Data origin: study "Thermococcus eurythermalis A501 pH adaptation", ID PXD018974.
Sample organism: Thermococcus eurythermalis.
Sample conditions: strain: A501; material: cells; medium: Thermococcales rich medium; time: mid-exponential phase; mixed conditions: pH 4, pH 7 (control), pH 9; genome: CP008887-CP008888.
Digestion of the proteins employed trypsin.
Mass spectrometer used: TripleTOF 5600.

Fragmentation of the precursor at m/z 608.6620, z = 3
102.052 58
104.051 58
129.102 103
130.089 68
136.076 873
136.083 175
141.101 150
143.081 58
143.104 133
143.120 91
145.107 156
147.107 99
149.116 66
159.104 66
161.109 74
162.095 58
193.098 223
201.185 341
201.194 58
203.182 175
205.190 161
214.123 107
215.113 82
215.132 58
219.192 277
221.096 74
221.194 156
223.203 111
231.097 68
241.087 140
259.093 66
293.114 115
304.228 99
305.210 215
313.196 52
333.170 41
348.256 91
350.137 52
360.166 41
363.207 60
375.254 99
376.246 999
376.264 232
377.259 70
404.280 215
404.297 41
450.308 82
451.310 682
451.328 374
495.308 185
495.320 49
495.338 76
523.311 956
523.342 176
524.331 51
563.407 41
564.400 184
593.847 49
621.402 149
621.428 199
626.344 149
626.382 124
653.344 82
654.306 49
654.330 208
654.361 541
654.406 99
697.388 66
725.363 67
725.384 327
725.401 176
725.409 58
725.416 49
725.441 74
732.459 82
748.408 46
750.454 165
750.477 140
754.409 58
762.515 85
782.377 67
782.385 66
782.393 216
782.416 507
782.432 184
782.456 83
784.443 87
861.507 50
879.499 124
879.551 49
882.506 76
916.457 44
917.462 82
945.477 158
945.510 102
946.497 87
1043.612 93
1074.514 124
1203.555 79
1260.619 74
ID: [+304.2054]-AFMAGYEEGLK[+304.2054] (almost certain, 99%)
PTMs: an iTRAQ 8-plex tag on the N-terminus and an iTRAQ 8-plex tag on K11
Formula: C69[13C]14H130N18[15N]2O23S
Share of listed intensity explained: 46%
Bond coverage: 10 of 10
Organism: Thermococcus eurythermalis
Measured neutral mass: 1822.964 Da
Order taken from the database: none
Fragment assignments: 451.310 [y1+]; 564.400 [y2+]; 621.428 [y3+]; 750.477 [y4+]; 879.499 [y5+]; 376.246 [b1+]; 523.311 [b2+]; 654.361 [b3+]; 725.401 [b4+]; 782.416 [b5+]; 945.477 [b6+]; 1074.514 [b7+]; 1203.555 [b8+]; 1260.619 [b9+]; 732.459 [y4-H2O+]; 861.507 [y5-H2O+]; 348.256 [a1+]; 495.320 [a2+]; 626.382 [a3+]; 697.388 [a4+]; 754.409 [a5+]; 231.097 [internal-EE-CO]; 259.093 [internal-EE]; 293.114 [internal-YE]; 350.137 [internal-GYE]; 102.052 [imm. E]; 104.051 [imm. M]; 136.076 [imm. Y]; 305.210 [whole tag]